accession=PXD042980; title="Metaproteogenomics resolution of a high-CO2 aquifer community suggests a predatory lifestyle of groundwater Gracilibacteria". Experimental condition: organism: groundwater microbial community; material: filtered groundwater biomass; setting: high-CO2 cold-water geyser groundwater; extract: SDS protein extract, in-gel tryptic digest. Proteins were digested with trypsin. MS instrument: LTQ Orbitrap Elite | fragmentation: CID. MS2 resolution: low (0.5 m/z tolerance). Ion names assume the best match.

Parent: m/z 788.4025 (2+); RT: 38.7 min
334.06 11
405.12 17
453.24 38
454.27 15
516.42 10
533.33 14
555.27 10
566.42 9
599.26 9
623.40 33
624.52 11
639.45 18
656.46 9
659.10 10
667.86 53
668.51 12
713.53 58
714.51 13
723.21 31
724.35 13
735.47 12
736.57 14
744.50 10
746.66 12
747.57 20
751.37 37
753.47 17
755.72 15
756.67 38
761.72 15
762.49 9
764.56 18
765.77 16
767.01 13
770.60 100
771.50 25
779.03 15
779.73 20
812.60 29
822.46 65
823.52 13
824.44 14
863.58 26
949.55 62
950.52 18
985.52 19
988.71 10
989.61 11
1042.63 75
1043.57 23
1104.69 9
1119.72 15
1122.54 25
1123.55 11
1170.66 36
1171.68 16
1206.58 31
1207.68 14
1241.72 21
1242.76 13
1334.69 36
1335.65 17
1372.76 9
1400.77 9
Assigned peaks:
555.27	y5
656.46	y6 +T
713.53	y7 +G
812.60	y8 +V
949.55	y9 +H
1119.72	y11 +GI
1206.58	y12 +S
1334.69	y14 +GA
667.86	y14++
764.56	b8
863.58	b9 +V
1372.76	b14
747.57	b8-NH3
639.45	y13++ or y6-NH3
779.73	prec-H2O++
714.51	y7 M+1
950.52	y9 M+1
1207.68	y12 M+1
1335.65	y14 M+1
Likeliest peptide: LQGASGIHVGTMGYGK (80%) / LQGASGIHVGTM[+15.9949]GFGK (20%)
Another sequence also explains some of the peaks.
Observed mass: 1574.790 Da